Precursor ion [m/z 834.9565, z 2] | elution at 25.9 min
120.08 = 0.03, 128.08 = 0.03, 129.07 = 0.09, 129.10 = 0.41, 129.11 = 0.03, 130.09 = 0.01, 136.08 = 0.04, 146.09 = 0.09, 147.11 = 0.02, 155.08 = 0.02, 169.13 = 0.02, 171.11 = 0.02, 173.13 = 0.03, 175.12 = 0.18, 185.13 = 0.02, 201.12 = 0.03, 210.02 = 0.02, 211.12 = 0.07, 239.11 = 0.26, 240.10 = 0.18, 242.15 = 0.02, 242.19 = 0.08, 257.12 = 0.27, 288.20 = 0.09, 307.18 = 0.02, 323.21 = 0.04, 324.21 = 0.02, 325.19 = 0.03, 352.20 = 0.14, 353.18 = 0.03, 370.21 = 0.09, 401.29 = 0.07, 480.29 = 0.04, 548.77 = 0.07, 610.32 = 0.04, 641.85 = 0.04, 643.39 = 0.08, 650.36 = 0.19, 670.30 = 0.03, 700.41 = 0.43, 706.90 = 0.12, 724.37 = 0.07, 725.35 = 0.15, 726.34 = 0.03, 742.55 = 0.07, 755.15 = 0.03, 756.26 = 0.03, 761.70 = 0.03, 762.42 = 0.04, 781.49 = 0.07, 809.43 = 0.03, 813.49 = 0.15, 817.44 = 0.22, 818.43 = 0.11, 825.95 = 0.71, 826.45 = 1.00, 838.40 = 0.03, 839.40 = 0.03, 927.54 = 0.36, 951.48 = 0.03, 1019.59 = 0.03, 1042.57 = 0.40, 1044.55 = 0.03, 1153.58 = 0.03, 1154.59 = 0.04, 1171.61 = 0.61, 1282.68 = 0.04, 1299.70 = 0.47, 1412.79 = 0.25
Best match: QQIKEDNIGNQLLR [99%]
Modified residues: none
Monoisotopic mass: 1667.8955 Da
Error: +1.8 ppm
Explained intensity: 77%
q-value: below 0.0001
Species: Homo sapiens
Neutral mass: 1667.898 Da
Peak annotations:
826.45 → p-NH3²⁺
825.95 → p-H2O²⁺
1171.61 → y10
1299.70 → y11
700.41 → y6
1042.57 → y9
927.54 → y8
257.12 → b2
239.11 → b2-H2O
1412.79 → y12
650.36 → y11²⁺
175.12 → y1
240.10 → b2-NH3
725.35 → b6-NH3
813.49 → y7
352.20 → b3-H2O
706.90 → y12²⁺
370.21 → b3
288.20 → y2
643.39 → y5
242.19 → internal IK
724.37 → b6-H2O
401.29 → y3
1282.68 → y11-NH3
641.85 → y11-NH3²⁺
610.32 → b5-NH3
480.29 → b4-H2O
1154.59 → y10-NH3
839.40 → b7-NH3
353.18 → b3-NH3
838.40 → b7-H2O
242.15 → internal QI
171.11 → internal IG

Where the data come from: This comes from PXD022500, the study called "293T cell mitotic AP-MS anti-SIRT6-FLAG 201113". In terms of species, the sample is from Homo sapiens. The sample: strain: HEK293T; material: cells; treatment: paclitaxel (mitotic arrest); time: mitosis; medium: DMEM with 10% fetal bovine serum; extract: anti-FLAG immunoprecipitation, in-gel digest. Proteins were proteolysed with trypsin. Spectra from Q Exactive HF, fragmentation method HCD.